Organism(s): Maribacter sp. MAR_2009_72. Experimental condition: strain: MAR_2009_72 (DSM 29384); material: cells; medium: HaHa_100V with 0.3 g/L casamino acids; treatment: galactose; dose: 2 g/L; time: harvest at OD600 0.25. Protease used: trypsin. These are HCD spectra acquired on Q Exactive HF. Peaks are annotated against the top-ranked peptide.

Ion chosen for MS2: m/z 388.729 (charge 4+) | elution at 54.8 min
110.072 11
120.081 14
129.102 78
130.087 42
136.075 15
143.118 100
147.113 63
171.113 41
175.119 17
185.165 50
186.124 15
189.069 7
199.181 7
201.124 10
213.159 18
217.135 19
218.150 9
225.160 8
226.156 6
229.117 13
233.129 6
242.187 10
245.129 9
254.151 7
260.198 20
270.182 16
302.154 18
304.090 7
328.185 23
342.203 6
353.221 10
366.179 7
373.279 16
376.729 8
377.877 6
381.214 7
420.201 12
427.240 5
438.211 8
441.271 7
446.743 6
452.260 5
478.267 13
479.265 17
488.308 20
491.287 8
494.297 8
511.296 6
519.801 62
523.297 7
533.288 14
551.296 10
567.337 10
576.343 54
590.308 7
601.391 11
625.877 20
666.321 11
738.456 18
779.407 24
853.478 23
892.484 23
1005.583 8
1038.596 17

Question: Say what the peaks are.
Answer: 110.07 imm H, 129.10 y1-H2O, 130.09 y1-NH3, 147.11 y1, 189.07 b2, 242.19 y2-H2O, 260.20 y2, 270.18 internal GLV, 302.15 b3, 342.20 internal IDL, 366.18 internal DHI, 373.28 y3, 427.24 y7²⁺, 438.21 internal GKDH, 479.27 internal HIDL, 488.31 y4, 491.29 y8²⁺, 519.80 y9²⁺, 567.34 y10-H2O²⁺, 576.34 y10²⁺, 590.31 b11²⁺, 601.39 y5, 625.88 y11²⁺, 738.46 y6, 853.48 y7, 1038.60 y9

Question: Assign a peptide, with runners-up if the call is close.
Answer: MGLVIGKDHIDLLK
Probability: 0.99
Runners-up: n/a